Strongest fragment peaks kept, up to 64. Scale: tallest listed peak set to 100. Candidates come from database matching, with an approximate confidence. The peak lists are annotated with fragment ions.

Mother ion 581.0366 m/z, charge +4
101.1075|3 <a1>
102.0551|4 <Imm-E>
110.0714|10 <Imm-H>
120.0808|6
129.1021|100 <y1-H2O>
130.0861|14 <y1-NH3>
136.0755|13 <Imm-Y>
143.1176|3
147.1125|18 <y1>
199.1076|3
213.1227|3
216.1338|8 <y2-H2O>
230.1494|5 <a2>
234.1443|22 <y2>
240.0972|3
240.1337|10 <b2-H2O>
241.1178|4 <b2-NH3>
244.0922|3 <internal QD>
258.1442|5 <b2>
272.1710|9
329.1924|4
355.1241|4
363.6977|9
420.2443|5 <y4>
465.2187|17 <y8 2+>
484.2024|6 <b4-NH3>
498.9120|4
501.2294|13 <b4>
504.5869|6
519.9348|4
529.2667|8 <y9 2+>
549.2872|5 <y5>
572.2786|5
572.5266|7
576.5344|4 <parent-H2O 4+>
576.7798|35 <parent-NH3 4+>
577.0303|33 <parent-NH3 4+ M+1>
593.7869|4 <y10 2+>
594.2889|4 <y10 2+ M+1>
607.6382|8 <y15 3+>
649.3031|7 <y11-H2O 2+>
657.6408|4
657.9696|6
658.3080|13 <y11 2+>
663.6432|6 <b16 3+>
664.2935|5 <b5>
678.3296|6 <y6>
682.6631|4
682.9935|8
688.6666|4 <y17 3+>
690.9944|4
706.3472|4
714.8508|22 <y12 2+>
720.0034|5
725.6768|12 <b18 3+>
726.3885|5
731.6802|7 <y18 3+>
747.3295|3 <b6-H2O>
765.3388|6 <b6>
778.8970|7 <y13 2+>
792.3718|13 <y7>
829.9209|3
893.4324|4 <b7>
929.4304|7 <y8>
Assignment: KEQDYTKLEEKHNEESVSK (99%)
Modifications: none; Chemical formula: C98H157N27O38; Mass error: -0.4 ppm; Explained intensity: 81%; Taxon: Homo sapiens; Neutral mass: 2320.117 Da; Residues the ladder does not order: Q3-D4

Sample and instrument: The sample was sourced from Homo sapiens. Experimental condition: method: strong cation exchange fractionation; extract: strong cation exchange peptide fraction; fraction: SCX fraction 5. Protease: trypsin. Acquired with HCD fragmentation.